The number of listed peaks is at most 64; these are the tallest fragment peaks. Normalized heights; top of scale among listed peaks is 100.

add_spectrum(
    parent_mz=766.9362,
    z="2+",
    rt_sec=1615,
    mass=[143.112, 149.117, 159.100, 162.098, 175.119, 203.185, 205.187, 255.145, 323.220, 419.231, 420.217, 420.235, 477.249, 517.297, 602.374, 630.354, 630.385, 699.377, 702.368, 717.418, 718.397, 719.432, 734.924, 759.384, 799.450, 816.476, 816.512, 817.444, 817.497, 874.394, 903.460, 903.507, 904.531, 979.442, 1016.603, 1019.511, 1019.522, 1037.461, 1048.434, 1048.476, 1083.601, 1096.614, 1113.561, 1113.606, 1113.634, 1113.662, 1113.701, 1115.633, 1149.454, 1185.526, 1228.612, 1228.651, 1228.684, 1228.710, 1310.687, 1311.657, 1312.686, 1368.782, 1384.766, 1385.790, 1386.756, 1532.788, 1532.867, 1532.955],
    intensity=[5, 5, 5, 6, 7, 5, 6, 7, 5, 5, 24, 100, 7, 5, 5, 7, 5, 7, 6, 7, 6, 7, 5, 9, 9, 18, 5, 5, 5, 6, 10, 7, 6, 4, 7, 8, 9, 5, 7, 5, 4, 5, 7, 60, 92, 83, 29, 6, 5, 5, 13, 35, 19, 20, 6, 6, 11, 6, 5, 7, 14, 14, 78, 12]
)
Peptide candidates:
- (itraq8)-DPISPPGPPVPR (prob. 99%)
Formula: C63[13C]7H113N18[15N]O19 | Mass error: -5.7 ppm | Backbone bonds with an ion: 6 of 11 | Order not fixed by the main ion series: P6-P11
Explained peaks:
- y1, 175.119
- y2-NH3, 255.145
- b1, 420.235
- b2, 517.297
- a3, 602.374
- b3, 630.385
- b4, 717.418
- y7, 719.432
- y8-NH3, 799.450
- y8, 816.476
- y9, 903.507
- y10, 1016.603
- y11-NH3, 1096.614
- y11, 1113.634

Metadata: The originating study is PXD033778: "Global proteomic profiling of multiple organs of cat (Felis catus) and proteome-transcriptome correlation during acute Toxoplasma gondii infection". The material is from Felis catus. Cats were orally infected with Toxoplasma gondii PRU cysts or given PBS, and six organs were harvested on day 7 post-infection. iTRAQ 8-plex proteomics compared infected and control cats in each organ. Conditions of this sample: time: 7 days post-infection. Proteolytic enzyme: trypsin. Which instrument? TripleTOF 5600.